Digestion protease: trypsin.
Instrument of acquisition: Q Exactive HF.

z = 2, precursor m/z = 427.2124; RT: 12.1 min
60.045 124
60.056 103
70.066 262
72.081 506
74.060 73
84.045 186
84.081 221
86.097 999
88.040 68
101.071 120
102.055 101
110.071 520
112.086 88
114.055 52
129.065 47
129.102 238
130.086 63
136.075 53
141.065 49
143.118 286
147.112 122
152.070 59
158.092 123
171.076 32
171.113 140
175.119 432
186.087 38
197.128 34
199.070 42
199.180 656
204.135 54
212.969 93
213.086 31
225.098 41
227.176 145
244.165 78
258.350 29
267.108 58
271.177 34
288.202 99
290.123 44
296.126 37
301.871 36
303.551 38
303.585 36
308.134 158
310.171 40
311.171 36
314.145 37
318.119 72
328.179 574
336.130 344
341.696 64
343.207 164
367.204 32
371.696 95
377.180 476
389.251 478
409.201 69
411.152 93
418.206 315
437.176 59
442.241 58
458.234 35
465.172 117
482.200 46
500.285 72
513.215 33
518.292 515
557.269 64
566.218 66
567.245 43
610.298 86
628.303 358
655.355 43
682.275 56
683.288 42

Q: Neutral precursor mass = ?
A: The expression (m/z − 1.00728) × 2 evaluates to 852.410 Da.

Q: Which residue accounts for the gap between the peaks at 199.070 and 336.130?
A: Delta = 137.060; match: histidine (H) (residue mass 137.059).

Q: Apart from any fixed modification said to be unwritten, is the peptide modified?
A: Yes, cyclisation to pyroglutamate on the N-terminus.

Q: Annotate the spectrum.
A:
y1	175.119
y2	288.202
y3	389.251
y4	518.292
y5	655.355
y5^2+	328.179
y6^2+	371.696
b2	199.070
b3	336.130
b4	465.172
b5	566.218
y1-NH3	158.092
y2-NH3	271.177
y4-H2O	500.285
b3-H2O	318.119
a1	84.045
a2	171.076
a3	308.134
a4	437.176
p-H2O^2+	418.206
internal SH	225.098
internal HE	267.108
immonium S	60.045
immonium T	74.060
immonium L/I	86.097
immonium Q	101.071
immonium E	102.055
immonium H	110.071
immonium R-NH3	112.086

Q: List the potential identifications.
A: (-17.03)-QSHETIR
Match confidence: secure, 99%

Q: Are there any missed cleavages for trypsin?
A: There are none.